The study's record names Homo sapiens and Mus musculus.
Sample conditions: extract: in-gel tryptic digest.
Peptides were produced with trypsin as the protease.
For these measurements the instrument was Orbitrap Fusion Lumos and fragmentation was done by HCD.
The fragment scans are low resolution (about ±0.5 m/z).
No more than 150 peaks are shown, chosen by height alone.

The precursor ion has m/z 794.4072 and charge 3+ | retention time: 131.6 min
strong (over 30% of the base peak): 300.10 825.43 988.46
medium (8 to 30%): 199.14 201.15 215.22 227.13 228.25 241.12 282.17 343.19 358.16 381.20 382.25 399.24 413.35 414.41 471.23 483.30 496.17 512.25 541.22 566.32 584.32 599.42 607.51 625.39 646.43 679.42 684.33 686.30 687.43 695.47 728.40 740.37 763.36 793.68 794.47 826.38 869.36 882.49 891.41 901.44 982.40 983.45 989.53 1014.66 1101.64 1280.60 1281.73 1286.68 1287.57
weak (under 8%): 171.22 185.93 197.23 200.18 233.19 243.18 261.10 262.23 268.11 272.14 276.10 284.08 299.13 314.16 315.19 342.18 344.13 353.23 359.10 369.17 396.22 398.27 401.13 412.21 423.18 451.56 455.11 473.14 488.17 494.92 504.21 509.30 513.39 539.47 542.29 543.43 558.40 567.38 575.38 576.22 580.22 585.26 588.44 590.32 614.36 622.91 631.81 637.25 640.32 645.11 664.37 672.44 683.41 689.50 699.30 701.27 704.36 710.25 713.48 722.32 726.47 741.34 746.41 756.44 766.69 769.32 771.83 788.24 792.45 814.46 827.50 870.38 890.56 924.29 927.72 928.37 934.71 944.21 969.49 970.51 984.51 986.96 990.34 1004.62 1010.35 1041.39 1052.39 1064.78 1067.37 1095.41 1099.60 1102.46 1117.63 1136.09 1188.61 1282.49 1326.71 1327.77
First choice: (+26)-DGTVLC(nem)ELINALYPEGQAPVK (confidence 0.85)
PTMs: an acetaldehyde adduct on the N-terminus and N-ethylmaleimide on C6 | Calculated mass: 2380.1984 Da | Matched intensity: 38% | Backbone bonds with an ion: 14 of 20 | Source protein: Transgelin-2 (TAGLN2, P37802) | Position in protein: 58-78 | Observed mass: 2380.200 Da | Residues whose order the peaks leave open: D1-G2, N10-A11, G16-A18, P19-K21
Labelled peaks: 343.19 is y3, 599.42 is y6, 728.40 is y7, 825.43 is y8, 413.35 is y8++, 988.46 is y9, 1101.64 is y10, 1286.68 is y12, 199.14 is b2, 300.10 is b3, 399.24 is b4, 512.25 is b5, 740.37 is b6, 869.36 is b7, 982.40 is b8, 1280.60 is b11, 970.51 is y9-H2O, 282.17 is b3-H2O, 381.20 is b4-H2O, 722.32 is b6-H2O, 382.25 is b4-H2O isotope, 513.39 is b5 isotope, 741.34 is b6 isotope, 826.38 is y8 isotope, 870.38 is b7 isotope, 983.45 is b8 isotope, 989.53 is y9 isotope, 1102.46 is y10 isotope, 1281.73 is b11 isotope, 1287.57 is y12 isotope